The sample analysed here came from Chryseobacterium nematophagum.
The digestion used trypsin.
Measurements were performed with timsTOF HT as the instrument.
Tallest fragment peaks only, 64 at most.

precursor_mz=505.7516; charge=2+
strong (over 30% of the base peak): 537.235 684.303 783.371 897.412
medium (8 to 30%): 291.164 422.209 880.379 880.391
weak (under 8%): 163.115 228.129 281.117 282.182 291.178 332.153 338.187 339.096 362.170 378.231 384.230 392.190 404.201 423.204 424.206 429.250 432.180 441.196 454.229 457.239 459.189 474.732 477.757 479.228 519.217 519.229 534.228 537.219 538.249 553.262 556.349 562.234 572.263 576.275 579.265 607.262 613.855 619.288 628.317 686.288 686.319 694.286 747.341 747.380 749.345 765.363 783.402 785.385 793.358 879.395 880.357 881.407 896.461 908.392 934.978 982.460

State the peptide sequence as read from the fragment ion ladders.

The precursor's neutral mass is 1009.489 Da, given m/z 505.7516 and charge 2+.

y ions read from the C-terminal end; the starting point is water plus a proton (19.018):
y? 291.164: +272.146 = a stretch of undetermined residues
y? 422.209: +131.045 = M
y? 537.235: +115.026 = D
y? 684.303: +147.068 = F
y? 783.371: +99.068 = V
y? 897.412: +114.041 = N
Mass difference, last y ion to MH+: 113.08 = L/I

The steps fix LNVFDM[gap 272.146], where a mass stands for residues that they leave open. I and L are not distinguished.

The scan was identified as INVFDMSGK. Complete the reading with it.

272.146: SGK, 272.148 by calculation
Total: 1009.490 Da calculated, 1009.489 Da from the precursor.

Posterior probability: 0.99
Explained peaks:
684.303,y6
897.412,y8
783.371,y7
537.235,y5
422.209,y4
291.164,y3
880.391,y8-NH3
392.190,y7^2
765.363,y7-H2O
362.170,internal-VFD
404.201,y4-H2O